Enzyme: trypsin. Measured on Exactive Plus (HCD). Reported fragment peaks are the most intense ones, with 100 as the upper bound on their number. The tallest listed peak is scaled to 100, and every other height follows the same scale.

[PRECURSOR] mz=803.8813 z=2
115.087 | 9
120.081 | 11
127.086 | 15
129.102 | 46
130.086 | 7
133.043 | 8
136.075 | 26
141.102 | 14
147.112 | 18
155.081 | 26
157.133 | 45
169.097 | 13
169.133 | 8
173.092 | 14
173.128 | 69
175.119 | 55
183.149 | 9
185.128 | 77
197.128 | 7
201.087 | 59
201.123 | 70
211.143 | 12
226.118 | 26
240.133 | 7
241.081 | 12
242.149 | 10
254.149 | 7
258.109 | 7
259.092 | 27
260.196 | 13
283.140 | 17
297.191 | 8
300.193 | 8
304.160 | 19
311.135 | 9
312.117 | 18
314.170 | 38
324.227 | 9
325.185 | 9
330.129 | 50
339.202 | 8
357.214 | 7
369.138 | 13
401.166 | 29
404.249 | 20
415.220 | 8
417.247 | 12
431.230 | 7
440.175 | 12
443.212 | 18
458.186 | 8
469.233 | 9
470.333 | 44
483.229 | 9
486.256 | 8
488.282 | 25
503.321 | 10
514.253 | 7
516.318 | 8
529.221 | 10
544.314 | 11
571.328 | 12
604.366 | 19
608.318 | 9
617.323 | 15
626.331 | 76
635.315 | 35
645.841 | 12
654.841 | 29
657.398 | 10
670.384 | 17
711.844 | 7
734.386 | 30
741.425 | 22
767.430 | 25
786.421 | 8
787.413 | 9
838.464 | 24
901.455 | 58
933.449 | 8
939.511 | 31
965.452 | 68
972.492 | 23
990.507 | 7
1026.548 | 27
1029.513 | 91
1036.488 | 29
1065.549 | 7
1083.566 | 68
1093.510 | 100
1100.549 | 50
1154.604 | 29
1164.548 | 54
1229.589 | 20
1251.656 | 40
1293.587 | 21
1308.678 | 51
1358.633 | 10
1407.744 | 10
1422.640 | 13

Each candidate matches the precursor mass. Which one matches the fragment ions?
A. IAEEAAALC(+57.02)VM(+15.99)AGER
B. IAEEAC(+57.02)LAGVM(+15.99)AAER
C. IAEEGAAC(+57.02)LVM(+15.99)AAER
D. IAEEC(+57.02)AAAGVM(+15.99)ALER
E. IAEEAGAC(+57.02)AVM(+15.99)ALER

Which one? E, IAEEAGAC(+57.02)AVM(+15.99)ALER. Matching b and y ions: 10 for A, 10 for B, 11 for C, 12 for D and 17 for E.

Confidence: 99%
Labelled peaks:
| m/z | ion |
|---|---|
| 133.04 | Imm-C(cam) |
| 157.13 | a_2 |
| 175.12 | y_1 |
| 185.13 | b_2 |
| 258.11 | internal EAG |
| 304.16 | y_2 |
| 312.12 | internal AEE-H2O |
| 314.17 | b_3 |
| 330.13 | internal AEE |
| 401.17 | internal AEEA |
| 415.22 | a_4 |
| 417.25 | y_3 |
| 431.23 | internal VM(+15.99)AL |
| 443.21 | b_4 |
| 483.23 | y_8++ |
| 486.26 | a_5 |
| 488.28 | y_4 |
| 514.25 | b_5 |
| 635.32 | y_5 |
| 670.38 | y_6-CH4SO |
| 734.39 | y_6 |
| 741.43 | y_7-CH4SO |
| 787.41 | y_7-H2O |
| 901.46 | y_8-CH4SO |
| 965.45 | y_8 |
| 972.49 | y_9-CH4SO |
| 1029.51 | y_10-CH4SO |
| 1036.49 | y_9 |
| 1093.51 | y_10 |
| 1100.55 | y_11-CH4SO |
| 1164.55 | y_11 |
| 1229.59 | y_12-CH4SO |
| 1293.59 | y_12 |
| 1358.63 | y_13-CH4SO |
| 1422.64 | y_13 |
Likely also present: SIVGPAGSTAYTVGSIK/2 at m/z 804.43, with y_1 147.11, b_2 201.12, y_2 260.20, b_3 300.19, b_4 357.21, y_4 404.25, y_5 503.32, y_6 604.37, y_7 767.43, y_8 838.46, y_9 939.51, y_10 1026.55, y_11 1083.57, y_12 1154.60, y_13 1251.66, y_14 1308.68, y_15 1407.74